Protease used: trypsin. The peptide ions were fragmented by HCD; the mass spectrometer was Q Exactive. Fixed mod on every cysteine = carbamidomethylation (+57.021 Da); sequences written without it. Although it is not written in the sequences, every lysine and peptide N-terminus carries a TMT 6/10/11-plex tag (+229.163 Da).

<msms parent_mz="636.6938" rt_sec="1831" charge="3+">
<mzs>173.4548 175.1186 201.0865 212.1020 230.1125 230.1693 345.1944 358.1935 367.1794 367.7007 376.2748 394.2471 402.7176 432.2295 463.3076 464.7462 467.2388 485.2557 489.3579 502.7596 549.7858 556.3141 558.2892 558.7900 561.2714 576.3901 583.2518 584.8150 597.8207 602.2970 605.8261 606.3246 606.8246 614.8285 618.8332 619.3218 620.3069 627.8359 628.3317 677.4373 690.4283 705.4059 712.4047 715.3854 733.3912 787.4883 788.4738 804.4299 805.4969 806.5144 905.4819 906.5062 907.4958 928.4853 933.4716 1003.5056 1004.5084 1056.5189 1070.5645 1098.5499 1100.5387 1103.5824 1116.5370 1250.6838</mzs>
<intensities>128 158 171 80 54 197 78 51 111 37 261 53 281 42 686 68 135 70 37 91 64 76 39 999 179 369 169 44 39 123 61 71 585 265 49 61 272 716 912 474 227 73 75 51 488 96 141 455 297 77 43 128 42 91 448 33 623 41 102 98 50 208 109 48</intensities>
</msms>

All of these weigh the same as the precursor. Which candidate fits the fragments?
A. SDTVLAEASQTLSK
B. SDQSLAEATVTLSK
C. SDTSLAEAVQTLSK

Choice C (SDTSLAEAVQTLSK). b and y ions matched in the spectrum: 7 for A, 5 for B and 12 for C.

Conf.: 0.99
Interpreted peaks:
201.0865  int. AE
212.1020  int. QT-H2O
230.1125  int. QT
230.1693  whole tag
376.2748  y1
394.2471  y5-H2O(2+)
432.2295  b2
463.3076  y2
576.3901  y3
602.2970  b4-H2O
620.3069  b4
677.4373  y4
715.3854  b5-H2O
733.3912  b5
787.4883  y5-H2O
788.4738  y5-NH3
804.4299  b6
805.4969  y5
905.4819  a7
933.4716  b7
1004.5084  b8
1103.5824  b9